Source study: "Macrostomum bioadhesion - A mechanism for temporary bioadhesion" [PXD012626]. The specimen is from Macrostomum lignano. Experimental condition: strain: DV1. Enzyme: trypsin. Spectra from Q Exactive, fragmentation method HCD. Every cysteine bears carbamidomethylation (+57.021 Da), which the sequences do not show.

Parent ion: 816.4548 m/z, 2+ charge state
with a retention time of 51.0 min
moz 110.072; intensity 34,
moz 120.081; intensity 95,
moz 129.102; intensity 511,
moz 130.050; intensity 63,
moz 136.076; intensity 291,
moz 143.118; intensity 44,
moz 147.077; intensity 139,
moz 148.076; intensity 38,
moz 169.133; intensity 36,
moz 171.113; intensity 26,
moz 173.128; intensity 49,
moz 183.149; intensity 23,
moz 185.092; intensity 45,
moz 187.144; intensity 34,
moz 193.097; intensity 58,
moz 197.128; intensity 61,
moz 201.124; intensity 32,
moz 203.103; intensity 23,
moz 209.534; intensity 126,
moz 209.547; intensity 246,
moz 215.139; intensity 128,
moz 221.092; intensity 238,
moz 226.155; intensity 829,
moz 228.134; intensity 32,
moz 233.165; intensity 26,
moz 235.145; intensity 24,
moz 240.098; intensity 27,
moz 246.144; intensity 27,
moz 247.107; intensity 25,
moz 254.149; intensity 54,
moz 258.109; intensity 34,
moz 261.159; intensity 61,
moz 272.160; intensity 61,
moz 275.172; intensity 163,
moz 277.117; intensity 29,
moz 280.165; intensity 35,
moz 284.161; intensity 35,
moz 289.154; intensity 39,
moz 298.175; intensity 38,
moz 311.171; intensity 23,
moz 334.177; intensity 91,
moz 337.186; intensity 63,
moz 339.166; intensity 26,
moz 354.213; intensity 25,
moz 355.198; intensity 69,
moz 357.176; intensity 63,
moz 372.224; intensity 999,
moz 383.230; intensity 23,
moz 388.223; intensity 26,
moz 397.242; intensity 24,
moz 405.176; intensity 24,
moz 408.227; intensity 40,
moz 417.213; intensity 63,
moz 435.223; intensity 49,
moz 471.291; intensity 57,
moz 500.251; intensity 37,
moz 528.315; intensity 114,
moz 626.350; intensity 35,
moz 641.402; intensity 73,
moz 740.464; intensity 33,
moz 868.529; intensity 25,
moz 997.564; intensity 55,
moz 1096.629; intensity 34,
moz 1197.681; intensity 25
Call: YGLTTVEQVLGVPKQ
Match confidence: very high
Calculated monoisotopic mass: 1630.8930 Da | Error: +1.2 ppm | Explained intensity: 71% | Bonds covered: 13 of 14 | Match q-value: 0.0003 | Measured neutral mass: 1630.895 Da | Order not shown by the fragments: Y1-G2
Ion assignments:
* 147.077 = y1
* 275.172 = y2
* 372.224 = y3
* 471.291 = y4
* 528.315 = y5
* 641.402 = y6
* 740.464 = y7
* 868.529 = y8
* 997.564 = y9
* 1096.629 = y10
* 1197.681 = y11
* 221.092 = b2
* 334.177 = b3
* 435.223 = b4
* 130.050 = y1-NH3
* 354.213 = y3-H2O
* 355.198 = y3-NH3
* 417.213 = b4-H2O
* 193.097 = a2
* 143.118 = GL-CO internal
* 169.133 = VP-CO internal
* 171.113 = GL internal
* 173.128 = TV-CO internal
* 185.092 = TT-H2O internal
* 187.144 = LT-CO internal
* 197.128 = VP internal
* 201.124 = TV internal
* 203.103 = TT internal
* 215.139 = LT internal
* 226.155 = PK internal
* 228.134 = QV internal
* 240.098 = EQ-H2O internal
* 254.149 = GVP internal
* 258.109 = EQ internal
* 272.160 = GLT internal
* 339.166 = VEQ-H2O internal
* 357.176 = VEQ internal
* 136.076 = imm(Y)